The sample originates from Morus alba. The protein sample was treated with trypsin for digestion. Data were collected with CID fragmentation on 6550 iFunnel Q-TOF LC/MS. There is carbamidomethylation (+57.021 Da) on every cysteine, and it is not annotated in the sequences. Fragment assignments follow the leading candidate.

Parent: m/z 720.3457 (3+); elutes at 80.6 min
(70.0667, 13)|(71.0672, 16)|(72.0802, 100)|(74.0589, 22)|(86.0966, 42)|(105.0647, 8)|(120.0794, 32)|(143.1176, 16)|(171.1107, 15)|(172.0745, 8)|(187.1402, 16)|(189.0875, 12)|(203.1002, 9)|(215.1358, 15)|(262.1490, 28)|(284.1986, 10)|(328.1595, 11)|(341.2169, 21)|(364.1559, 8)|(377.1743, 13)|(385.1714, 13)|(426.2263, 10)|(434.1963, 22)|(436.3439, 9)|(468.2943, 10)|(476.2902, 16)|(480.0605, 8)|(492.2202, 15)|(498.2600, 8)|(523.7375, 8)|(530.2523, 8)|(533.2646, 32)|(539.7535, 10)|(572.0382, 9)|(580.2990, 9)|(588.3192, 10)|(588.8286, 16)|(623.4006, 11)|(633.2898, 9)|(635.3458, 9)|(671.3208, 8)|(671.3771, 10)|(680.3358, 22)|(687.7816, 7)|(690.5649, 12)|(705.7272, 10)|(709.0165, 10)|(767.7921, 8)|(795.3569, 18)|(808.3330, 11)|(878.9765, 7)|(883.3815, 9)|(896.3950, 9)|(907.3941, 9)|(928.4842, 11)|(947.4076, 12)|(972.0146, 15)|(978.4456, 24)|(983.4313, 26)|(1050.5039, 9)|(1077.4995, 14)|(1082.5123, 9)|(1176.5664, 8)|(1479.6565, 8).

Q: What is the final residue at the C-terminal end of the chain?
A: R, that is, arginine.

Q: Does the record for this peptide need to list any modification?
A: No.

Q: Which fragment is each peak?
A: immonium V 72.0802; immonium T 74.0589; immonium L/I 86.0966; immonium F 120.0794; a2 143.1176; b2 171.1107; y3++ 189.0875; y2 262.1490; b3 284.1986; b4 341.2169; y3 377.1743; y4 434.1963; y9++ 492.2202; y5 533.2646; y6 680.3358; y7 795.3569; y8 896.3950; b9 978.4456; y9 983.4313; b10 1077.4995; y10 1082.5123; b11 1176.5664; b14 1479.6565

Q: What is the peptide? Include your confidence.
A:
  GILGYTEEDVVSTDFVGDSR (99%)

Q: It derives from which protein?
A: Glyceraldehyde-3-phosphate dehydrogenase (L484_006912, W9SF99, Morus notabilis), residues 286 to 305; it is shared, with other genes numbering 1.

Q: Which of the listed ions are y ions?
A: y2, y3, y4, y5, y6, y7, y8, y9 and y10.

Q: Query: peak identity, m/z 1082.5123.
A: The peak at m/z 1082.5123 comes from y10, that is, the last 10 residues (VSTDFVGDSR), charge 1+.